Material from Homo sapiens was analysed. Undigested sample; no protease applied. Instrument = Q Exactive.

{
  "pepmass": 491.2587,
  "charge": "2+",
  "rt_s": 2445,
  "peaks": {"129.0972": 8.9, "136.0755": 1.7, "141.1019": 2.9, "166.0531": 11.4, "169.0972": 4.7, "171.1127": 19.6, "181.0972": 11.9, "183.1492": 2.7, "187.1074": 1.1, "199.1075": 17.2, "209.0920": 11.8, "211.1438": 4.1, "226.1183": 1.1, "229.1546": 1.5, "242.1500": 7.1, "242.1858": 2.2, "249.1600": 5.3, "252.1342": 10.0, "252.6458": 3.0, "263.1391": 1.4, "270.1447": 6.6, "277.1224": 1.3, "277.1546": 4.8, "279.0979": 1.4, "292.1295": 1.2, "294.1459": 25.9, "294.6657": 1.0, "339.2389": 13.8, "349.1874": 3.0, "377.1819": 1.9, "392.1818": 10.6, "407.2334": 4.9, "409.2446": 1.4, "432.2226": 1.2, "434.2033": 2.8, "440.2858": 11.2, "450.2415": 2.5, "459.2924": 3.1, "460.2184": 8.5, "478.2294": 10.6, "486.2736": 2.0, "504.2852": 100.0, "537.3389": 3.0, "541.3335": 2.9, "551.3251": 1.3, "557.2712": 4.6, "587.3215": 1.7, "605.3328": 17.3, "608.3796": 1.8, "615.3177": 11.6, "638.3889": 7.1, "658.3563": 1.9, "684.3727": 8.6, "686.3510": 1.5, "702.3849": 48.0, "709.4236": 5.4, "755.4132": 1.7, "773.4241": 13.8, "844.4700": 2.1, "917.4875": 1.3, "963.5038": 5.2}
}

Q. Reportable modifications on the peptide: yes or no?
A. Yes, list cyclisation to pyroglutamate on the N-terminus and oxidation on M9.

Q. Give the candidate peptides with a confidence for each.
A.
- [Gln->pyro-Glu]-QPAPTPLKM[Oxidation] (confidence 99%)

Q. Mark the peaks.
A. 166.0531 (y1), 294.1459 (y2), 407.2334 (y3), 504.2852 (y4), 252.6458 (y4^2), 605.3328 (y5), 702.3849 (y6), 773.4241 (y7), 209.0920 (b2), 377.1819 (b4), 478.2294 (b5), 277.1224 (y2-NH3), 440.2858 (y4-CH4SO), 486.2736 (y4-H2O), 541.3335 (y5-CH4SO), 587.3215 (y5-H2O), 638.3889 (y6-CH4SO), 684.3727 (y6-H2O), 709.4236 (y7-CH4SO), 755.4132 (y7-H2O), 460.2184 (b5-H2O), 557.2712 (b6-H2O), 181.0972 (a2), 252.1342 (a3), 349.1874 (a4), 141.1019 (internal PA-CO), 169.0972 (internal PA), 171.1127 (internal PT-CO), 183.1492 (internal PL-CO), 199.1075 (internal PT), 211.1438 (internal PL), 242.1858 (internal LK), 270.1447 (internal APT), 339.2389 (internal PLK), 409.2446 (internal PTPL), 537.3389 (internal PTPLK)

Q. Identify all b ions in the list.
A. b2, b4 and b5.

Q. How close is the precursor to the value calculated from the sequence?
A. With a calculated m/z of 491.2573, the error comes to +2.8 ppm.

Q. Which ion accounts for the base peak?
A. m/z 504.2852 corresponds to y4, i.e. the last 4 residues (PLKM), charge 1+.